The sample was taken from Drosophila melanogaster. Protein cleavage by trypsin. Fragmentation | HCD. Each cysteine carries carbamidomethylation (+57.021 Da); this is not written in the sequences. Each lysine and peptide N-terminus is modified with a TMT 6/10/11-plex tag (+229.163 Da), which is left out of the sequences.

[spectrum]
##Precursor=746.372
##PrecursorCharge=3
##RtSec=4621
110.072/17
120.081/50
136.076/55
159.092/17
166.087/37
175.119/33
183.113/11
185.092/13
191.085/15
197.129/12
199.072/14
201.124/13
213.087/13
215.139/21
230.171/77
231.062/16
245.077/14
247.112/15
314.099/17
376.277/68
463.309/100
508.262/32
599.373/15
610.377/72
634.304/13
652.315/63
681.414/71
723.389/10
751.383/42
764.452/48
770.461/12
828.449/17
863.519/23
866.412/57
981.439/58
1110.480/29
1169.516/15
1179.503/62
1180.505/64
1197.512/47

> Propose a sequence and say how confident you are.
YDGSVDDESIVM(ox)AFSK - 0.99

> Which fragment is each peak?
120.081 immonium F, 136.076 immonium Y, 183.113 internal SI-18, 201.124 internal SI, 230.171 whole tag, 231.062 internal DD, 245.077 internal DE, 247.112 internal VM(ox), 376.277 y1, 463.309 y2, 508.262 b2, 610.377 y3, 634.304 b4-18, 652.315 b4, 681.414 y4, 723.389 a5, 751.383 b5, 764.452 y5-64, 828.449 y5, 863.519 y6-64, 866.412 b6, 981.439 b7, 1110.480 b8, 1169.516 a9, 1179.503 b9-18, 1180.505 b9-18+i, 1197.512 b9